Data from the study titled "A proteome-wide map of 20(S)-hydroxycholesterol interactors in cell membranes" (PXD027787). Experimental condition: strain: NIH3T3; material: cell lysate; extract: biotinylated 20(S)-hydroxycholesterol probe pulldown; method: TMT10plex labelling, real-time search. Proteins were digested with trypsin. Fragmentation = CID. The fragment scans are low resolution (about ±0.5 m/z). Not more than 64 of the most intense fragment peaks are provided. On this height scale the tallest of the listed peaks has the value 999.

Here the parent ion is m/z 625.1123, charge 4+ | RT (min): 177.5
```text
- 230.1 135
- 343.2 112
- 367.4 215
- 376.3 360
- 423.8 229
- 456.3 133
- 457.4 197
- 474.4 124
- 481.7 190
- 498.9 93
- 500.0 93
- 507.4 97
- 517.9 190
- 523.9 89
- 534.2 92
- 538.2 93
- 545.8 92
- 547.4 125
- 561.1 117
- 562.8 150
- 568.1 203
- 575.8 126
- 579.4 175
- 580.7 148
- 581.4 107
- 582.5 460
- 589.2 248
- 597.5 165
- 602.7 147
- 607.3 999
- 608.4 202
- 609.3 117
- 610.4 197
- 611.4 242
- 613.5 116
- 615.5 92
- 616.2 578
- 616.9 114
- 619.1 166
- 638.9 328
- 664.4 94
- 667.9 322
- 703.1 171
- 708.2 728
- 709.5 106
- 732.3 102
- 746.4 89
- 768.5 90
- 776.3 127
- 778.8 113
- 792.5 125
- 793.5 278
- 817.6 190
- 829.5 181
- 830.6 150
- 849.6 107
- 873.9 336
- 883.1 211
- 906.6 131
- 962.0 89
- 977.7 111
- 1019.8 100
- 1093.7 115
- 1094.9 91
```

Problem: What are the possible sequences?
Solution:
1) [TMT6plex]-QYQEALMQLESTLK[TMT6plex]K[TMT6plex] (prob. 99%)

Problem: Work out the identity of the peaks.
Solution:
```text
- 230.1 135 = n/a
- 343.2 112 = n/a
- 367.4 215 = y2(2+)
- 376.3 360 = y1
- 423.8 229 = n/a
- 456.3 133 = n/a
- 457.4 197 = n/a
- 474.4 124 = n/a
- 481.7 190 = n/a
- 498.9 93 = n/a
- 500.0 93 = n/a
- 507.4 97 = n/a
- 517.9 190 = n/a
- 523.9 89 = n/a
- 534.2 92 = n/a
- 538.2 93 = n/a
- 545.8 92 = n/a
- 547.4 125 = b7(2+)
- 561.1 117 = n/a
- 562.8 150 = n/a
- 568.1 203 = n/a
- 575.8 126 = n/a
- 579.4 175 = n/a
- 580.7 148 = n/a
- 581.4 107 = n/a
- 582.5 460 = y6(2+)
- 589.2 248 = n/a
- 597.5 165 = n/a
- 602.7 147 = n/a
- 607.3 999 = n/a
- 608.4 202 = n/a
- 609.3 117 = n/a
- 610.4 197 = n/a
- 611.4 242 = n/a
- 613.5 116 = n/a
- 615.5 92 = n/a
- 616.2 578 = n/a
- 616.9 114 = n/a
- 619.1 166 = n/a
- 638.9 328 = y7(2+)
- 664.4 94 = n/a
- 667.9 322 = b9(2+)
- 703.1 171 = y8(2+)
- 708.2 728 = n/a
- 709.5 106 = n/a
- 732.3 102 = b10(2+)
- 746.4 89 = n/a
- 768.5 90 = y9(2+)
- 776.3 127 = n/a
- 778.8 113 = n/a
- 792.5 125 = n/a
- 793.5 278 = n/a
- 817.6 190 = b12-H2O(2+)
- 829.5 181 = n/a
- 830.6 150 = n/a
- 849.6 107 = n/a
- 873.9 336 = b13-H2O(2+)
- 883.1 211 = b13(2+)
- 906.6 131 = n/a
- 962.0 89 = n/a
- 977.7 111 = n/a
- 1019.8 100 = n/a
- 1093.7 115 = b7
- 1094.9 91 = b7+i
```

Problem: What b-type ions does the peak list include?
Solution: b7, b9, b10 and b13.

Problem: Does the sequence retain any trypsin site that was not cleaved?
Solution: 1 (after K14).

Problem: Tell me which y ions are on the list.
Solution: y1, y2, y6, y7, y8 and y9.